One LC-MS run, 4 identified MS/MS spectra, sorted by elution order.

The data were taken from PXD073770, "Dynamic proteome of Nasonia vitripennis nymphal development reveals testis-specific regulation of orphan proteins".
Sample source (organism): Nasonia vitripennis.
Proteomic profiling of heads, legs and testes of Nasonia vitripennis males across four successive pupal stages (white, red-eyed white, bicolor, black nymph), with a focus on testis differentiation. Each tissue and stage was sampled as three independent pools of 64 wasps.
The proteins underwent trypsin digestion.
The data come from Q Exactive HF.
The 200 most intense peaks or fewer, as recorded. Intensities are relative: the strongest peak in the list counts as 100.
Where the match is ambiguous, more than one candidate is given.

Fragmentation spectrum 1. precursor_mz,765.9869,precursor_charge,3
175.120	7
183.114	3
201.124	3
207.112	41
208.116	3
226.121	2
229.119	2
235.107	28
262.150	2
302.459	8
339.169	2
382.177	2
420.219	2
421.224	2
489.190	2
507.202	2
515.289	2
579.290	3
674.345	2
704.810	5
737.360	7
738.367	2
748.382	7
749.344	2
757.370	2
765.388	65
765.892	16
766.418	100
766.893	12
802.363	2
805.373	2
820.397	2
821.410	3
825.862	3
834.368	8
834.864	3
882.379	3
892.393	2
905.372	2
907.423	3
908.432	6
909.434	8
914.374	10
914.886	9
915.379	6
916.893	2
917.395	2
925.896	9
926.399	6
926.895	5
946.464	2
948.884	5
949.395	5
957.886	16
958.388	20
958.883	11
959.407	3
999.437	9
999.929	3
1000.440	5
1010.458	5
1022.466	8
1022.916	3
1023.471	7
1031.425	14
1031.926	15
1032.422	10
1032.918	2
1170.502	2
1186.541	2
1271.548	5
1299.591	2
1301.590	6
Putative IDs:
1) AYFSC(+57.02)TSAHTC(+57.02)TGDGTAM(+15.99)VSR: 99%
Modifications: carbamidomethylation on C5, carbamidomethylation on C11 and oxidation on M18 | Mass error: +1.5 ppm | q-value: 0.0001 | Stretches of unproven order: A1-Y2, T6-A8, T12-D14, G15-T16, A17-V19
Peaks accounted for: 207.112: a2 | 235.107: b2 | 958.388: y18^2+ isotope | 957.886: y18^2+ | 1031.926: y19^2+ isotope | 1031.425: y19^2+ | 958.883: y18^2+ 2nd isotope | 1032.422: y19^2+ 2nd isotope | 914.374: y17^2+ | 925.896: y18-CH4SO^2+ | 834.368: y16^2+ | 737.360: y7 | 175.120: y1 | 926.399: y18-CH4SO^2+ isotope | 704.810: y13^2+ | 926.895: y18-CH4SO^2+ 2nd isotope | 948.884: y18-H2O^2+ | 1010.458: y10 | 1271.548: y12 | 1022.916: y19-NH3^2+ | 882.379: y17-CH4SO^2+ | 834.864: y16^2+ isotope | 208.116: a2 isotope | 825.862: y16-NH3^2+ | 579.290: y5 | 1170.502: y11 | 1032.918: y19^2+ 3rd isotope | 738.367: y7 isotope | 262.150: y2 | 946.464: y10-CH4SO | 802.363: y16-CH4SO^2+ | 905.372: y17-H2O^2+ | 892.393: y9-NH3 | 382.177: b3

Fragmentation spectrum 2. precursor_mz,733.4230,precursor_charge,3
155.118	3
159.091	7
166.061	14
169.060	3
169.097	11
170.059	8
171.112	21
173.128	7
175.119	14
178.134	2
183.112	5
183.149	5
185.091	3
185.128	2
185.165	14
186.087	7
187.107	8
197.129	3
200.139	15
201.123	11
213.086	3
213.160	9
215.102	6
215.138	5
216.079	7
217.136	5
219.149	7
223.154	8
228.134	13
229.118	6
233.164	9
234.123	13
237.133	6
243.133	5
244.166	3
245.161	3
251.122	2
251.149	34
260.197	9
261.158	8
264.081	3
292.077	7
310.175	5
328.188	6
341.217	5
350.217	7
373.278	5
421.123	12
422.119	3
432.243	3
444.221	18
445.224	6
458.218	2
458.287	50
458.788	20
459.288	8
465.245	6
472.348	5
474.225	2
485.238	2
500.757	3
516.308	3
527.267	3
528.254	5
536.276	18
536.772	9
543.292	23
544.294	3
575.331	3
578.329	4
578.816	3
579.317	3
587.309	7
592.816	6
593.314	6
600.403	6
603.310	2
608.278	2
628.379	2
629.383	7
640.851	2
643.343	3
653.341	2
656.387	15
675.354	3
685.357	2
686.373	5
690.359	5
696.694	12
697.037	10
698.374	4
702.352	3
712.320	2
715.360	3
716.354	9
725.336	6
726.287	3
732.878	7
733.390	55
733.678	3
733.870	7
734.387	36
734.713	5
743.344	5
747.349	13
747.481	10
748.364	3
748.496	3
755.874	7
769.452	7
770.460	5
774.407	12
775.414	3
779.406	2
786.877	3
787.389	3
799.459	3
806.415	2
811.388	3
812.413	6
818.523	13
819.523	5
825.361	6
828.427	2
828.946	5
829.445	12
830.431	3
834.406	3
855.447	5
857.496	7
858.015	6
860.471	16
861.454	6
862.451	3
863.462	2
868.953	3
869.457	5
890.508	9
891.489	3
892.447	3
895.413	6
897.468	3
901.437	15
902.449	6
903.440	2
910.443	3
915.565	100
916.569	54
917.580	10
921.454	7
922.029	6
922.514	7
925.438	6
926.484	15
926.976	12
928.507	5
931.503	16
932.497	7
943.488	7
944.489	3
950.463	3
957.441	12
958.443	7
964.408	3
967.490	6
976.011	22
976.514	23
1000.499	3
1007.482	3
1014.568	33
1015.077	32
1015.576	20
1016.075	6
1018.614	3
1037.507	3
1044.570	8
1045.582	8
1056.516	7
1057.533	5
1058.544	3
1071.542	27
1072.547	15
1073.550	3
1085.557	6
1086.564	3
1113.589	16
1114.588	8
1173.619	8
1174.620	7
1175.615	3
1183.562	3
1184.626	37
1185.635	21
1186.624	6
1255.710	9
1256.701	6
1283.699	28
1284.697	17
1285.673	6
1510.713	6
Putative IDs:
1) AVGQEITRTDLVPAFQVLLK: 99%
Modifications: none | Mass error: +0.1 ppm | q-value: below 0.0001 | Stretches of unproven order: A1-V2, I6-D10, L19-K20
Peaks accounted for: 915.565: y8 | 916.569: y8 isotope | 458.287: y8^2+ | 1184.626: b11 | 1014.568: y18^2+ | 1015.077: y18^2+ isotope | 1283.699: b12 | 1071.542: b10 | 543.292: internal-PAFQV | 171.112: b2 | 1185.635: b11 isotope | 458.788: y8^2+ isotope | 1015.576: y18^2+ 2nd isotope | 444.221: internal-PAFQ | 536.276: b10^2+ | 1284.697: b12 isotope | 200.139: a3 | 1072.547: b10 isotope | 818.523: y7 | 228.134: b3 | 747.481: y6 | 917.580: y8 2nd isotope | 536.772: b10^2+ isotope | 260.197: y2 | 459.288: y8^2+ 2nd isotope | 1016.075: y18^2+ 3rd isotope | 592.816: b11^2+ | 922.029: y16^2+ | 328.188: internal-DLV | 593.314: b11^2+ isotope | 445.224: internal-PAFQ isotope | 600.403: y5 | 472.348: y4 | 373.278: y3 | 341.217: internal-QVL | 855.447: b16-NH3^2+ | 819.523: y7 isotope | 527.267: b10-H2O^2+ | 544.294: internal-PAFQV isotope | 1073.550: b10 2nd isotope | 485.238: b5
Further peaks fit a co-eluting peptide: IHVDIIDDFDKNFIQQLK, 3+, precursor 734.39. Ions: 251.149: b2 | 350.217: b3 | 465.245: b4 | 578.329: b5 | 890.508: y7 | 1183.562: b10

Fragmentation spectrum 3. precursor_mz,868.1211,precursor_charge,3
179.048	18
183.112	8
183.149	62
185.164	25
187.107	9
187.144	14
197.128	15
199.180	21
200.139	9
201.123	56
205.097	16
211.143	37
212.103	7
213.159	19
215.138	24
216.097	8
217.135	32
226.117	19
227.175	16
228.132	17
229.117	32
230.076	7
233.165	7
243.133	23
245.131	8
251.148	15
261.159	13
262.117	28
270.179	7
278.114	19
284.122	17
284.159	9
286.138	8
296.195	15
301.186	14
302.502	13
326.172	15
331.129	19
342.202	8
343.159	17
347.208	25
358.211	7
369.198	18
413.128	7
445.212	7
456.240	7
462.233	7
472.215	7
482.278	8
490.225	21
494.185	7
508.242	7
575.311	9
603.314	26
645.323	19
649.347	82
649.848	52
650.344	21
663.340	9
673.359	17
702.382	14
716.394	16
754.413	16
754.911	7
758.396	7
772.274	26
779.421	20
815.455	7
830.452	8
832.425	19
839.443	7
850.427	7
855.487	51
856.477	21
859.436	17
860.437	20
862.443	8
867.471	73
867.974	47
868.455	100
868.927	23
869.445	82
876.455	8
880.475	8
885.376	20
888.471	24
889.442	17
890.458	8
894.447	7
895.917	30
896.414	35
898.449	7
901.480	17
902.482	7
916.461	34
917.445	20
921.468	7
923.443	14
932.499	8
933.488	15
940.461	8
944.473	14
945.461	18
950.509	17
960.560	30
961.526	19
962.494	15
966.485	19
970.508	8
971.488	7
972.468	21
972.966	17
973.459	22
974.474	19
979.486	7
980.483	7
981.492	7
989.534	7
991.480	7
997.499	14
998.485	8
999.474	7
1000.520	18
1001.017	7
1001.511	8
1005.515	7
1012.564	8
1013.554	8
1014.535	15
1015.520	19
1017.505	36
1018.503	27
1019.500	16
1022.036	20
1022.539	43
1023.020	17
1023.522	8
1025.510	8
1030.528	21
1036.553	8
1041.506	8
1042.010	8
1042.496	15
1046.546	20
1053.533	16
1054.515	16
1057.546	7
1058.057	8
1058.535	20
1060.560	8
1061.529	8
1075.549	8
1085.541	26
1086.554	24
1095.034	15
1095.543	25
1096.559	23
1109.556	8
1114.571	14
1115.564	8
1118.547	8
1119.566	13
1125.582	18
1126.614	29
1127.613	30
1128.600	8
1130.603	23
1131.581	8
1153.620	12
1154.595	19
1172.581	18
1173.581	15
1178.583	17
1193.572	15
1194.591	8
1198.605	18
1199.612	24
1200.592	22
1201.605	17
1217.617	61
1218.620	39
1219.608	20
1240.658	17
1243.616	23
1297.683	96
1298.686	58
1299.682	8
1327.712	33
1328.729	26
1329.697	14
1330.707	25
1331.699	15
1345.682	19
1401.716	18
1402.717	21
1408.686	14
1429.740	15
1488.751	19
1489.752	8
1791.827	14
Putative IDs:
1) FGGIDILVNNASAISLTGTLHTEMK: 99%
Modifications: none | Mass error: -2.2 ppm | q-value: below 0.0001 | Stretches of unproven order: F1-G2, I4-D5, N9-A11, L20-H21, T22-K25
Peaks accounted for: 1217.617: y11 | 1218.620: y11 isotope | 1017.505: y9 | 916.461: y8 | 262.117: b3 | 1018.503: y9 isotope | 603.314: b6 | 1330.707: y12 | 1199.612: y23^2+ | 1130.603: y10 | 1096.559: b11-H2O | 1200.592: y11-NH3 | 490.225: b5 | 1402.717: y13 isotope | 1219.608: b24-H2O^2+ | 1488.751: y14 | 1154.595: b23-NH3^2+ | 1000.520: y19^2+ | 1401.716: y13 | 228.132: internal-GGI | 859.436: y7 | 1201.605: y11-NH3 isotope | 343.159: internal-GGID | 716.394: b7 | 205.097: b2 | 1019.500: y9 2nd isotope | 1331.699: y12 isotope | 1114.571: b11 | 1001.511: y19^2+ 2nd isotope | 342.202: internal-IDI | 1489.752: y14 isotope | 286.138: internal-GID | 862.443: p-NH3^3+ | 758.396: y6 | 508.242: y4 | 1001.017: y19^2+ isotope | 472.215: b5-H2O | 898.449: y8-H2O | 894.447: y17^2+ | 815.455: b8 | 999.474: y9-H2O | 462.233: a5

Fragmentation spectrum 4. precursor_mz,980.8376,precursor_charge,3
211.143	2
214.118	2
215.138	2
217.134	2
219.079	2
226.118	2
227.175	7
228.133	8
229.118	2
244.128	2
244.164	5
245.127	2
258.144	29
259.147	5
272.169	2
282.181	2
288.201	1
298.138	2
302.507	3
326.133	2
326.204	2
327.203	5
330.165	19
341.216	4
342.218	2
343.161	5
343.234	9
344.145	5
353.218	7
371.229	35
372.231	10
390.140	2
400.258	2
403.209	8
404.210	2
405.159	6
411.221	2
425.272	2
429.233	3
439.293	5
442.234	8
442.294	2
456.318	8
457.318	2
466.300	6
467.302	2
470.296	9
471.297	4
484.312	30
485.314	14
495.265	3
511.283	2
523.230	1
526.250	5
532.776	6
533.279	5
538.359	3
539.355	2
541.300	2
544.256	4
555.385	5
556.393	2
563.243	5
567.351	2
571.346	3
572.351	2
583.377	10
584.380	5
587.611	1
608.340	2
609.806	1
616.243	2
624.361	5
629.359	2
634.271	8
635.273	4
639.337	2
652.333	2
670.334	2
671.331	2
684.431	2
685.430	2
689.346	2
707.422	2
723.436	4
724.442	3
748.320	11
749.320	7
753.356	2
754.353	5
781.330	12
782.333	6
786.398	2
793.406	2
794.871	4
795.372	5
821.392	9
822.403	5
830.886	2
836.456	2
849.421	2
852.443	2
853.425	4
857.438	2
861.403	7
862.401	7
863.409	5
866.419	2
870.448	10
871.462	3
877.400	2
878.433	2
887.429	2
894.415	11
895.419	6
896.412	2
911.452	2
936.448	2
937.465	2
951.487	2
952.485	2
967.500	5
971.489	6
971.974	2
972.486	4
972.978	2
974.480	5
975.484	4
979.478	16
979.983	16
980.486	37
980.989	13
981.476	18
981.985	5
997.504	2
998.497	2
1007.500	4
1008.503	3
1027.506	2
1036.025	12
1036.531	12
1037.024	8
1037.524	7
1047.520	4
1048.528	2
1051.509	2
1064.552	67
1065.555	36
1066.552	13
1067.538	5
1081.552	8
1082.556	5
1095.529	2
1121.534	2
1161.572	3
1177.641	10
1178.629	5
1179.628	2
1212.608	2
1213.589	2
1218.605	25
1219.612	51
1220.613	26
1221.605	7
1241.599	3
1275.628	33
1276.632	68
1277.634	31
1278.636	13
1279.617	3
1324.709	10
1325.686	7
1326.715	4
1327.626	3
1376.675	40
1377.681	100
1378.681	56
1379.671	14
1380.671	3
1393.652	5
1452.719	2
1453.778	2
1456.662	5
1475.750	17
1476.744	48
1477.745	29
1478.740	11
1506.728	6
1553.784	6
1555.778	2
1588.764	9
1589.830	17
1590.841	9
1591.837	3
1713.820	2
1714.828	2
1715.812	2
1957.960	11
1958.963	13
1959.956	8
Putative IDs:
1) SIEVDLNVLPFC(+57.02)TQFIPMEVINHPK: 99%
Modifications: carbamidomethylation on C12 | Mass error: -0.5 ppm | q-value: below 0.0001 | Stretches of unproven order: S1-E3, L6-V8, P10-F11, C12-Q14, V20-I21, N22-H23, P24-K25
Peaks accounted for: 1064.552: y9 | 1065.555: y9 isotope | 330.165: b3 | 1066.552: y9 2nd isotope | 1958.963: y16 isotope | 1036.531: y17^2+ isotope | 1036.025: y17^2+ | 1957.960: y16 | 870.448: b8 | 1177.641: y10 | 1324.709: y11 | 1959.956: y16 2nd isotope | 1037.024: y17^2+ 2nd isotope | 1037.524: y17^2+ 3rd isotope | 532.776: y9^2+ | 526.250: b5-H2O | 754.353: b7-NH3 | 244.164: y2 | 533.279: y9^2+ isotope | 967.500: y8 | 853.425: b8-NH3 | 1047.520: y9-NH3 | 544.256: b5 | 429.233: b4 | 495.265: y4 | 852.443: b8-H2O | 1713.820: y14 | 707.422: y6 | 1714.828: y14 isotope | 411.221: b4-H2O | 1027.506: y17-NH3^2+ | 1048.528: y9-NH3 isotope | 836.456: y7 | 639.337: b6-H2O